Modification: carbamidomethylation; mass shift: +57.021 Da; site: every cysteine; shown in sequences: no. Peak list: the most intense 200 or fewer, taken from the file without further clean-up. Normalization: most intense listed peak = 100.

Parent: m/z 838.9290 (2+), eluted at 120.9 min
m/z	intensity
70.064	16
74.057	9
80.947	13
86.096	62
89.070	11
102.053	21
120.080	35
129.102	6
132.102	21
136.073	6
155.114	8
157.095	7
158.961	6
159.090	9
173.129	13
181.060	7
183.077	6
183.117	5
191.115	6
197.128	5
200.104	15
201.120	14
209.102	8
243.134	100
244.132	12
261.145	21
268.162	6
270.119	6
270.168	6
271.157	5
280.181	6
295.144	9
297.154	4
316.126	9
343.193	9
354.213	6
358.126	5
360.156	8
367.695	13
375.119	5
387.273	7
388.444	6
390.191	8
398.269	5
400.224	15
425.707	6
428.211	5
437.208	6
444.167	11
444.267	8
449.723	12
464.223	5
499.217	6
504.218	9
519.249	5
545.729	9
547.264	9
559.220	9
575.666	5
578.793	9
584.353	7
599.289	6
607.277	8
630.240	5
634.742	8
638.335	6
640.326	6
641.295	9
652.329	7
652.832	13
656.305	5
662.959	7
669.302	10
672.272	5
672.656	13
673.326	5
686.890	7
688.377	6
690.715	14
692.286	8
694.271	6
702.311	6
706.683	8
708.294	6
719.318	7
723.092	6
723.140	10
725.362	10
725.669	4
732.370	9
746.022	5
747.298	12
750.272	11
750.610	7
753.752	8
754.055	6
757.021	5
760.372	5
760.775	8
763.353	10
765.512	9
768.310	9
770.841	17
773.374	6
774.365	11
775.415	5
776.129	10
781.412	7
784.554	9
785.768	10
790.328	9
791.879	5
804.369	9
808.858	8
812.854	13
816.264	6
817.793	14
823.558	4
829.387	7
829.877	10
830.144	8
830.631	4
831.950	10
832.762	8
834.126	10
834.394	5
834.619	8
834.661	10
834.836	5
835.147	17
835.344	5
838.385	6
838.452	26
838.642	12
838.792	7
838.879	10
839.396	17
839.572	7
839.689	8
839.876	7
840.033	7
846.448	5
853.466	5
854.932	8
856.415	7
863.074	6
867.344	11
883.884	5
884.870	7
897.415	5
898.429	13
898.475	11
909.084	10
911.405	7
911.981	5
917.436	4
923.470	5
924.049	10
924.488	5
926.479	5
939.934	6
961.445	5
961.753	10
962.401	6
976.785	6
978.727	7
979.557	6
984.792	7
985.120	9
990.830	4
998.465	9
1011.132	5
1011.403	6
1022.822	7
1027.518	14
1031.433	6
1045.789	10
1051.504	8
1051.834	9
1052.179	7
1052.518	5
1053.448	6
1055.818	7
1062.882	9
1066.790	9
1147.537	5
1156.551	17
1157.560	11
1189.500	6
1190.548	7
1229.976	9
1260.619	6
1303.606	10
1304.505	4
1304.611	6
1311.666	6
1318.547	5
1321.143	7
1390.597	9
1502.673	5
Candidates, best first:
1) K(+43.01)LLWENAEEFLEL	80%
2) (+43.01)-KLLWENAEEFLEL	5%
Same sequence; the site is what is uncertain.
Fragment matches (best match): 132.10 y(1), 261.15 y(2), 398.27 b(3), 584.35 b(4), 898.48 b(7), 1027.52 b(8), 1156.55 b(9), 578.79 b(9)^2, 1303.61 b(10), 652.33 b(10)^2, 773.37 b(12)^2, 243.13 y(2)-H2O, 268.16 b(2)-NH3, 86.10 imm. L/I, 102.05 imm. E, 120.08 imm. F, 159.09 imm. W, 1157.56 b(9) 13C, 1304.61 b(10) 13C

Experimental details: The sample originates from Haloferax mediterranei ATCC 33500. The peptides result from digestion with trypsin. Fragmented by CID.